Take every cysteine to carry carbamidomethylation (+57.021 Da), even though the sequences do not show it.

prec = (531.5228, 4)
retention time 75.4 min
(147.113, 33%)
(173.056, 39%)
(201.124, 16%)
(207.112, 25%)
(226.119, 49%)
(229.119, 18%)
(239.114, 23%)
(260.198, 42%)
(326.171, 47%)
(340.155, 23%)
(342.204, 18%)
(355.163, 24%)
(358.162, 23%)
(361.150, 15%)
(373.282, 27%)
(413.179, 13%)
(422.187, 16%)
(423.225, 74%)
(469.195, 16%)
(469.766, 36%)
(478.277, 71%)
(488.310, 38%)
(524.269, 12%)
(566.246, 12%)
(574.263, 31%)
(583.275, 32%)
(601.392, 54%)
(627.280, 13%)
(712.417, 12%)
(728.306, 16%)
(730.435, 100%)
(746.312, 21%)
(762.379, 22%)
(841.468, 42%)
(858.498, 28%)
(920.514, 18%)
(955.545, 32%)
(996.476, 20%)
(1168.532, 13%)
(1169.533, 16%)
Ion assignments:
m/z 147.113: y1
m/z 173.056: b2
m/z 201.124: int(LD-CO)
m/z 226.119: int(PQ)
m/z 229.119: int(LD)
m/z 239.114: int(TH)
m/z 260.198: y2
m/z 326.171: int(PLD)
m/z 342.204: int(LDI)
m/z 355.163: int(PQE)
m/z 358.162: int(ELD)
m/z 373.282: y3
m/z 413.179: b8-H2O^2
m/z 422.187: b8^2
m/z 423.225: int(PPLD)
m/z 469.766: y8-NH3^2
m/z 478.277: y8^2
m/z 488.310: y4
m/z 583.275: int(PQELD)
m/z 601.392: y5
m/z 728.306: b7-H2O
m/z 730.435: y6
m/z 746.312: b7
m/z 841.468: y7-NH3
m/z 858.498: y7
m/z 955.545: y8
m/z 1168.532: b11
m/z 1169.533: b11 iso1
Ranking:
1. GDSFTHTPPLDPQELDILK (99%)
Elemental formula: C95H147N23O32
Precursor mass error: +1.8 ppm
Cleavages seen: 11 of 18
Protein match: Epidermal growth factor receptor (EGFR, P00533)
Position in protein: 378-396
Taxon: Homo sapiens
Residues the ladder does not order: G1-D2, S3-T7, P9-D11

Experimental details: This sample is of Homo sapiens origin. Digest: trypsin. These are HCD spectra.